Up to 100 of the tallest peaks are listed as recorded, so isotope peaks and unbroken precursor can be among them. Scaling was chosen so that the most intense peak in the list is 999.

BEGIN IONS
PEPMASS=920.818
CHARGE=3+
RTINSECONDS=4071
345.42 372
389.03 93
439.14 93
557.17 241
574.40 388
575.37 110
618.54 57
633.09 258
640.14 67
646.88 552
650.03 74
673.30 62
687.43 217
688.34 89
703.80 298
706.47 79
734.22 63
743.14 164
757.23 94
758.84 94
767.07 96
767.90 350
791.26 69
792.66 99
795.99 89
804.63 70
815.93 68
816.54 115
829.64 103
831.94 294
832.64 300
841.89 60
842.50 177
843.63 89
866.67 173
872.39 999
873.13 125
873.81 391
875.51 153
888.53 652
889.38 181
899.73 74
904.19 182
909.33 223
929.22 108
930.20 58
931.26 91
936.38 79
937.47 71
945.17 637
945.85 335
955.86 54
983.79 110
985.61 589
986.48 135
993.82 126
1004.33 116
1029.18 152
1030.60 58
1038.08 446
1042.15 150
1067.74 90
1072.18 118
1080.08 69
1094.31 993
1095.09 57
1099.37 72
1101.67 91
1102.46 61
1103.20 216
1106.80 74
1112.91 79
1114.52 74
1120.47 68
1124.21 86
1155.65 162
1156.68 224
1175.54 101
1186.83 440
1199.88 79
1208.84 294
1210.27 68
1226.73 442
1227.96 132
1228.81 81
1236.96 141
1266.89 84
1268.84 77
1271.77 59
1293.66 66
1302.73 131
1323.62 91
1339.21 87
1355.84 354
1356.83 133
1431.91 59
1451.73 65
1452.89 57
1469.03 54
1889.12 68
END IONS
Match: (tmt)-DPDEGVSPEHLEQLLGQLGQTLR [0.99]
Modified residues: a TMT 6/10/11-plex tag on the N-terminus | Molecular formula: C116[13C]4H195N32[15N]O41 | Bond coverage: 15 of 22 | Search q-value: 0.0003 | Source protein: Codanin-1 (CDAN1, Q8IWY9) | Organism: Homo sapiens | Residues whose order the peaks leave open: P2-D3, E4-V6, S7-E9, G16-Q17, G19-Q20
Explained peaks:
- y8, 872.39
- b18++, 1094.31
- b14++, 888.53
- b15++, 945.17
- y9, 985.61
- b10++, 646.88
- y11, 1226.73
- b20++, 1186.83
- y5, 574.40
- b1, 345.42
- y12, 1355.84
- b12++, 767.90
- b11++, 703.80
- b13++, 831.94
- y22++, 1208.84
- b3, 557.17
- y6, 687.43
- b6, 842.50
- b9, 1155.65
- b21++, 1236.96
- y9 13C, 986.48
- y12 13C, 1356.83
- y5 13C, 575.37
- b12-H2O++, 758.84
- y3, 389.03
- y6 13C, 688.34
- b6 13C, 843.63
- y22-H2O++, 1199.88
- b15, 1889.12
- b22++, 1293.66
- y13, 1469.03

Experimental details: Organism: Homo sapiens. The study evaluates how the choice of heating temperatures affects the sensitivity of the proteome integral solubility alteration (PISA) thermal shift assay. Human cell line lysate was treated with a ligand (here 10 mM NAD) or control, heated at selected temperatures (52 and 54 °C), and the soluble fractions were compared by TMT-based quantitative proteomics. The digestion used trypsin. Spectra from Orbitrap Fusion, fragmentation method CID. Fragment tolerance: 0.5 m/z.